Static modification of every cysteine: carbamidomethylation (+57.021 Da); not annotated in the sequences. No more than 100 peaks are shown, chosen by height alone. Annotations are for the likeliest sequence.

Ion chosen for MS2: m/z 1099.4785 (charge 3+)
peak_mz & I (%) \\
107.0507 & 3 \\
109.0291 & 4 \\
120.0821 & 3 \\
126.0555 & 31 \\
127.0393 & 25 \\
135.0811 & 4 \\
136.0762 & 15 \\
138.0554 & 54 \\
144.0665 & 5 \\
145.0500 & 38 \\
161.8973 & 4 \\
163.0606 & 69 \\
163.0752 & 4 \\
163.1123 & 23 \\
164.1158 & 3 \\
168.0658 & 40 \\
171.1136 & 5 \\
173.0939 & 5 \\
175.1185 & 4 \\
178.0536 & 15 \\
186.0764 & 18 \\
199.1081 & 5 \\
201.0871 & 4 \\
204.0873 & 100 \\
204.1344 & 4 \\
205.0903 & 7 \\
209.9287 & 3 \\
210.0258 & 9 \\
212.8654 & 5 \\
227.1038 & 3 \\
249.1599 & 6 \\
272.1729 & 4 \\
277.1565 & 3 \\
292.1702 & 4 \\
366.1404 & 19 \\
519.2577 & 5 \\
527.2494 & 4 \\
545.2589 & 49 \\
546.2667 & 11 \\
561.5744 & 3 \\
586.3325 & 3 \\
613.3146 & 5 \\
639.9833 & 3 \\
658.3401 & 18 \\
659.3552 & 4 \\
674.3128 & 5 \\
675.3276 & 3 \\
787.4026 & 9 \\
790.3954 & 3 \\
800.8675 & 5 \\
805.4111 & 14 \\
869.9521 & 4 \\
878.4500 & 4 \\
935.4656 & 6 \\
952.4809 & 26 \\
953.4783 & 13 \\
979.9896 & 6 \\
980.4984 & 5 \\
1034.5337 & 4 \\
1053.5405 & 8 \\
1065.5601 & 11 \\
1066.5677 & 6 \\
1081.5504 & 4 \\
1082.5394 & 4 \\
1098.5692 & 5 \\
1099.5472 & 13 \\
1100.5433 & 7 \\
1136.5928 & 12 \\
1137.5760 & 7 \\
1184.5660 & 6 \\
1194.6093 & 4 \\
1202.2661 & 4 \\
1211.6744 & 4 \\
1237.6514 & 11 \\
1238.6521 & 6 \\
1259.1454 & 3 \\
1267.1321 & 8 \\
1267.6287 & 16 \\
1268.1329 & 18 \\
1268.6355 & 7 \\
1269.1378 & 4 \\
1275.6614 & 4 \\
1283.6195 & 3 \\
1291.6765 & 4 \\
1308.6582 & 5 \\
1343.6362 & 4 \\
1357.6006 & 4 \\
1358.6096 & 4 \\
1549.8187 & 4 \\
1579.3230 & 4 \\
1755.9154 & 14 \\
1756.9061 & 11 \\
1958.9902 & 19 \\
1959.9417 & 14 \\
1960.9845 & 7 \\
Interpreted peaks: 204.1344 -> y2+ +GK, 545.2589 -> y5+ +PDE, 658.3401 -> y6+ +L, 805.4111 -> y7+ +F, 952.4809 -> y8+ +F, 1065.5601 -> y9+ +I, 1136.5928 -> y10+ +A, 1237.6514 -> y11+ +T, 277.1565 -> b2+ +YL, 519.2577 -> b5+ +GNA, 527.2494 -> y5-H2O+, 674.3128 -> b7-NH3+, 787.4026 -> b8-NH3+, 1081.5504 -> b10-NH3+, 1194.6093 -> b11-NH3+, 1291.6765 -> b12-NH3+, 249.1599 -> a2+, 138.0554 -> HexNAc fragment oxonium, 144.0665 -> HexNAc fragment oxonium, 168.0658 -> HexNAc-2H2O oxonium, 186.0764 -> HexNAc-H2O oxonium, 204.0873 -> HexNAc oxonium, 366.1404 -> HexHexNAc oxonium, 878.4500 -> Y0++, 979.9896 -> Y1++, 1755.9154 -> Y0+, 1958.9902 -> Y1+, 171.1136 -> int(LG), 173.0939 -> int(AT), 120.0821 -> imm. F, 136.0762 -> imm. Y, 205.0903 -> HexNAc oxonium isotope, 546.2667 -> y5+ isotope, 953.4783 -> y8+ isotope, 980.4984 -> Y1++ isotope, 1066.5677 -> y9+ isotope, 1238.6521 -> y11+ isotope, 1756.9061 -> Y0+ isotope
Shortlist:
- YLGN[Glycan:HexNAc2Hex7]ATAIFFLPDEGK - 0.90
Formula: C141H218N20O69
Error: -0.8 ppm
Share of listed intensity explained: 54%
Protein: Alpha-1-antitrypsin (SERPINA1, P01009)
Position in protein: 268-283
Organism: Homo sapiens
Neutral mass: 3295.414 Da
Residues the ladder does not order: Y1-L2, G3-A5, P12-E14, G15-K16

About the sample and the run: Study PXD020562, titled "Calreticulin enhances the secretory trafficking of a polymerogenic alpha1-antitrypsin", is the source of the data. The sample derives from Homo sapiens. Sample details: strain: Huh7.5; material: hepatoma cells; treatment: transfected with eYFP-ATZ; extract: GFP-Trap pull-down of eYFP-ATZ. Protein cleavage by trypsin. These are HCD spectra.